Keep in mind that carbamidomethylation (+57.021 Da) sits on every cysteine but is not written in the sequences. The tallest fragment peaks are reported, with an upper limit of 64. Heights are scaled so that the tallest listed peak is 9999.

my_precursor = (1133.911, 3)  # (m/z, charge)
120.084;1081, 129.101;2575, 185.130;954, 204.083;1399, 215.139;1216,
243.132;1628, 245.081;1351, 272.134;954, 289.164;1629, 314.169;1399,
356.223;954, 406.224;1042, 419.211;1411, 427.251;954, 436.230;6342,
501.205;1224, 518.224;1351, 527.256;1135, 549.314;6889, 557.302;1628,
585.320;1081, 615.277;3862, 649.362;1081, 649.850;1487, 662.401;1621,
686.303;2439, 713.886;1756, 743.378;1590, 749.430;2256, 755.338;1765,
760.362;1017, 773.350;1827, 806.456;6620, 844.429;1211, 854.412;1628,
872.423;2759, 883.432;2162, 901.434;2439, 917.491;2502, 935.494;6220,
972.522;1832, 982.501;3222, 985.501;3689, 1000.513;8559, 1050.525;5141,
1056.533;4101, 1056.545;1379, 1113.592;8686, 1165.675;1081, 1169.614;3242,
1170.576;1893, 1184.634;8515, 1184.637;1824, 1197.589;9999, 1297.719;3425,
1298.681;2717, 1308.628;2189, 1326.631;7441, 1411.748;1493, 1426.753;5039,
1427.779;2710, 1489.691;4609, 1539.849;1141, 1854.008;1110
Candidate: KPPTFGDASVIALELLNSGYEFDEGSIIFNR (0.99)
Molecular formula: C155H235N37O49
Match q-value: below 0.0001
Protein: ATP synthase subunit gamma (ATP5C1, A0A0B8RW24)
Observed mass: 3398.711 Da
Order not fixed by the main ion series: K1-D7, A8-S9, L16-S18, N30-R31
Peak labels: 185.130 = int. IA | 215.139 = int. LE-CO | 243.132 = int. LE | 272.134 = y2-NH3+ | 289.164 = y2+ | 314.169 = int. ALE | 419.211 = y3-NH3+ | 436.230 = y3+ | 518.224 = int. PTFGD | 549.314 = y4+ | 557.302 = b11++ | 615.277 = int. PPTFGD | 649.362 = b13++ | 662.401 = y5+ | 713.886 = b14++ | 743.378 = b7+ | 749.430 = y6+ | 806.456 = y7+ | 883.432 = b9-H2O+ | 901.434 = b9+ | 917.491 = y8-H2O+ | 935.494 = y8+ | 972.522 = a10+ | 982.501 = b10-H2O+ | 1000.513 = b10+ | 1050.525 = y9+ | 1113.592 = b11+ | 1184.634 = b12+ | 1197.589 = y10+ | 1297.719 = b13+ | 1308.628 = y11-H2O+ | 1326.631 = y11+ | 1426.753 = b14+ | 1489.691 = y12+ | 1539.849 = b15+ | 1854.008 = b18+

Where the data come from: Sample: Sus scrofa domesticus. The study compares the proteome of fresh and frozen-thawed boar spermatozoa taken from the cauda epididymis and from the ejaculate of the same boars, which differ in how well they survive freezing. Four sperm sources (fresh and frozen-thawed, epididymal and ejaculated) were quantified by SWATH with three technical replicates each. Sperm pellets extracted in urea/thiourea/CHAPS buffer, cleaned by 1D SDS-PAGE, in-gel trypsin digestion; nanoLC C18 180 min gradient on TripleTOF 5600, data-dependent acquisition for the spectral library and SWATH for quantification. Sample conditions: material: spermatozoa. Enzyme used for proteolysis: trypsin. Mass spectrometer: TripleTOF 5600.